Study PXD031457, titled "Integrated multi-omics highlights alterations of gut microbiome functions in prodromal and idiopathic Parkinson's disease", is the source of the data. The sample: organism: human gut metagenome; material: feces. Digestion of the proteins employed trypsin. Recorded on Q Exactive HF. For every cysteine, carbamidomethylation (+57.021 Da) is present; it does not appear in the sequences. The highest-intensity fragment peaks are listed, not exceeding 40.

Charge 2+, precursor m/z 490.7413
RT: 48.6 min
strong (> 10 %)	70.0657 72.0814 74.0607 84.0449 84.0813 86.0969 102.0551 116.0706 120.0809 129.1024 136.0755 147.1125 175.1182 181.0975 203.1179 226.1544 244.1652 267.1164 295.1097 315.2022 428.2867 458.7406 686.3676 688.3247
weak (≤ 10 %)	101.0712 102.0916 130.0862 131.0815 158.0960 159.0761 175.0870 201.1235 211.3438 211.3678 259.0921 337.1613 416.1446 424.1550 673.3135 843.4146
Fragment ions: 70.0657 is Imm-P, 84.0449 is Imm-E-H2O, 84.0813 is Imm-K-NH3, 86.0969 is Imm-L/I, 102.0551 is Imm-E, 120.0809 is Imm-F, 129.1024 is y1-H2O+, 130.0862 is y1-NH3+, 147.1125 is y1+, 226.1544 is y2-H2O+, 244.1652 is y2+, 259.0921 is int EE, 267.1164 is a2+, 295.1097 is b2+, 315.2022 is y3+, 424.1550 is b3+, 428.2867 is y4+, 458.7406 is parent-CH4SO++, 673.3135 is b6-CH4SO+, 686.3676 is y6+
Candidate sequences: {"M(ox)FEEIAPK": "99%"}
Modifications: oxidation on M1; Molecular formula: C44H69N9O14S; Calculated mass: 979.4685 Da; Error: -0.4 ppm; Bond coverage: 6 of 7; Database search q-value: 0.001; Precursor neutral mass: 979.468 Da; Residues the ladder does not order: M1-F2